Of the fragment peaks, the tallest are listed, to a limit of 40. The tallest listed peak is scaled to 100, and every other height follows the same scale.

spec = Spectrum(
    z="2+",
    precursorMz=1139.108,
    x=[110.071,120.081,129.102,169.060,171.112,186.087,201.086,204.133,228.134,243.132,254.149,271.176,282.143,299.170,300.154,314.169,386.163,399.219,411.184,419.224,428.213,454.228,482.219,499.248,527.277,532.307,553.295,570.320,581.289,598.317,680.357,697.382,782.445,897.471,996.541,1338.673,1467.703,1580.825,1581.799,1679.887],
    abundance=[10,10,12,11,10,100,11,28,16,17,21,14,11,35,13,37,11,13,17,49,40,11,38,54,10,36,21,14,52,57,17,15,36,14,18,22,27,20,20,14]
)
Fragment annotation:
y2 +GK	204.133
y4 +SQ	419.224
y5 +L	532.307
y7 +HI	782.445
y8 +D	897.471
y9 +V	996.541
y14	1580.825
y15 +V	1679.887
b2 +AN	186.087
b3 +I	299.170
b4 +E	428.213
b5 +A	499.248
b6 +V	598.317
b7 +V	697.382
y1-18	129.102
b2-17	169.060
b3-17	282.143
b4-17	411.184
b5-17	482.219
b6-17	581.289
b7-17	680.357
a3	271.176
a6	570.320
int(AV)	171.112
int(EA)	201.086
int(NI)	228.134
int(IE)	243.132
int(EAV)	300.154
int(IEA)	314.169
int(EAVV)	399.219
imm. H	110.071
Shortlist: {"ANIEAVVLEDQVVDHILSQGK": "98%"}
Chemical formula: C99H165N27O34; Bonds covered: 12 of 20; Order taken from the database: A1-N2, L8-V12, H15-I16, S18-Q19, G20-K21

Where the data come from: enzyme=trypsin. The measurements were made on Q Exactive. Fragments with a clear isotope pattern were recalculated as singly charged ions.